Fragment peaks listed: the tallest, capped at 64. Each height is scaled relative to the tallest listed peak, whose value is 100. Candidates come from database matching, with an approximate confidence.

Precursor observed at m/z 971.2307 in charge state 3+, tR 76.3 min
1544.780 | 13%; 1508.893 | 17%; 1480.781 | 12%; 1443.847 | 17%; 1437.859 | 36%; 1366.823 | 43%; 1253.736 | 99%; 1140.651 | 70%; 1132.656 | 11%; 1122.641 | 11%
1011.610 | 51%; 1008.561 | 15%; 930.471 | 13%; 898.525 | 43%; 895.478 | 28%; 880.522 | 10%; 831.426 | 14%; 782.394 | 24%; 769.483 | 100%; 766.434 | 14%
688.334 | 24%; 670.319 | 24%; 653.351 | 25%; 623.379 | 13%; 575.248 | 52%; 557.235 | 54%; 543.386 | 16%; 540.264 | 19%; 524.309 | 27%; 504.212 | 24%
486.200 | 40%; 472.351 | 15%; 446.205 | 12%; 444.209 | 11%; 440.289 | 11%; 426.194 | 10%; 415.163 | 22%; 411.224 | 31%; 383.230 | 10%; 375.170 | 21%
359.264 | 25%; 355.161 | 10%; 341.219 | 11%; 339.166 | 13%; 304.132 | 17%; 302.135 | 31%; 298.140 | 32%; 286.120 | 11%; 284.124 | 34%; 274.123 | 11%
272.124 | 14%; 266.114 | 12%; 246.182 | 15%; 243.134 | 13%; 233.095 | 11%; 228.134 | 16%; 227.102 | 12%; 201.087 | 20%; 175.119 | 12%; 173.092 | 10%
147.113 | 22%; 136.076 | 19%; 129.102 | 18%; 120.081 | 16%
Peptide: GGLIVVVPAEKEIYPTLSTSLALVNSLK
Probability: 90%
Mods: none
Chemical formula: C134H227N31O40
Calculated monoisotopic mass: 2910.6682 Da
Precursor mass error: +0.7 ppm
Cleavages seen: 7 of 27
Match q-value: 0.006
Precursor neutral mass: 2910.670 Da
Marked peaks: [(147.113, "y1"), (1132.656, "y11"), (623.379, "y12²⁺"), (1443.847, "y14"), (228.134, "b3"), (341.219, "b4"), (440.289, "b5"), (129.102, "y1-H2O"), (136.076, "Imm-Y")]
Looks chimeric with: EATMAAILELEPEAIIVK [z=2] - b2 201.087, y2 246.182, b3 302.135, y3 359.264, y4 472.351, b5 504.212, y5 543.386, b6 575.248, b7 688.334, y7 769.483, y8 898.525, y9 1011.610, y10 1140.651, y11 1253.736, y12 1366.823, y13 1437.859, y14 1508.893

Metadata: Sample conditions: organism: Metallosphaera javensis; material: whole cells; treatment: none (host monoculture). Cleavage enzyme: trypsin. The peptide ions were fragmented by HCD; the mass spectrometer was Orbitrap Exploris 480.